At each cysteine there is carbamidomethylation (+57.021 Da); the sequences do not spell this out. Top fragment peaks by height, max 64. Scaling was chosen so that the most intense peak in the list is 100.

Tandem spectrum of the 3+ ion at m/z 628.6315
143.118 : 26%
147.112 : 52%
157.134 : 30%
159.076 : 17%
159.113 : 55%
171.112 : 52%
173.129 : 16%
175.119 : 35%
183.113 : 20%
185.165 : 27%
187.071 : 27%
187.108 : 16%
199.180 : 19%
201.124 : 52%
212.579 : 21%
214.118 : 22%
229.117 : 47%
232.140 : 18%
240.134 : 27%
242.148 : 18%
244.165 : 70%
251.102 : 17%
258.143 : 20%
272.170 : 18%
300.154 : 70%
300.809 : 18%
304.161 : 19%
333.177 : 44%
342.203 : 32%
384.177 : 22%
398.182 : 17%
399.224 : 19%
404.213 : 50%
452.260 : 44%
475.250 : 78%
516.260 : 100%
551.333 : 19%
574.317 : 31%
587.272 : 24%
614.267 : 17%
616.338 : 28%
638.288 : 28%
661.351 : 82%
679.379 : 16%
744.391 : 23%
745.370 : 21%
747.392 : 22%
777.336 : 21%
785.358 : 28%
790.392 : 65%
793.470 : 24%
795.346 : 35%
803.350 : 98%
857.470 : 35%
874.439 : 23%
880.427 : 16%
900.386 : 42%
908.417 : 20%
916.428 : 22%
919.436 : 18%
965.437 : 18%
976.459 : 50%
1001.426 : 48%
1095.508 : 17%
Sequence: YPYHSFIGEESVAAGEK
P(correct): 99%
Formula: C86H122N20O28 | Calculated mass: 1882.8737 Da | Mass error: -0.6 ppm | Bonds covered: 10 of 16 | Precursor neutral mass: 1882.873 Da | Order not shown by the fragments: Y1-F6, G15-E16
What each peak is: y7 (661.35) | y5 (475.25) | int. IGE (300.15) | y8 (790.39) | y1 (147.11) | y10 (976.46) | y4 (404.21) | y3 (333.18) | b6 (795.35) | y6 (574.32) | int. PYHSFI (745.37) | b6-H2O (777.34) | y2-H2O (258.14) | y9 (919.44) | int. VAA (242.15) | int. PYH (398.18)

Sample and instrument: The biological material was derived from Rattus norvegicus. Recorded for this sample: strain: Sprague-Dawley; material: liver; treatment: none (standard diet alone); dose: 0 mg/kg body weight; medium: standard diet; time: 12 weeks. Proteins were digested with trypsin. Spectra from Q Exactive, fragmentation method HCD.